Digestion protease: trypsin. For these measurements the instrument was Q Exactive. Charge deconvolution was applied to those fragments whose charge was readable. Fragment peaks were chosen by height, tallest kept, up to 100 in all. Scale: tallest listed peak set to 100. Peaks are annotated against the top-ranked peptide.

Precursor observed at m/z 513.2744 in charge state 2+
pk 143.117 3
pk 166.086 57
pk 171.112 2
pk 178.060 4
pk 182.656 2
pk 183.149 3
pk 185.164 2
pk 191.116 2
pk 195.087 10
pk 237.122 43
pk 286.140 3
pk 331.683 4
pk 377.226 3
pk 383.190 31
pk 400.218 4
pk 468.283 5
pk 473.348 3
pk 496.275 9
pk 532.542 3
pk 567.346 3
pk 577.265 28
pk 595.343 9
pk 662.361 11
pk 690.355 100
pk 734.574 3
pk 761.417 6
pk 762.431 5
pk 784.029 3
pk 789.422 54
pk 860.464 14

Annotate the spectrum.
143.12 -> internal LG-CO | 166.09 -> y1 | 171.11 -> internal LG | 195.09 -> b2 | 237.12 -> y2 | 286.14 -> internal LGD | 383.19 -> internal PLGD | 496.28 -> internal PLGDI | 577.27 -> b6 | 595.34 -> internal PLGDIV | 662.36 -> a7 | 690.36 -> b7 | 789.42 -> b8 | 860.46 -> b9

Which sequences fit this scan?
GHPLGDIVAF 99%

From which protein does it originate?
Fatty acid synthase (FASN, P49327), residues 1350 to 1359.

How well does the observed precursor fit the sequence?
Referenced to the computed m/z of 513.2744, the error is +0.1 ppm.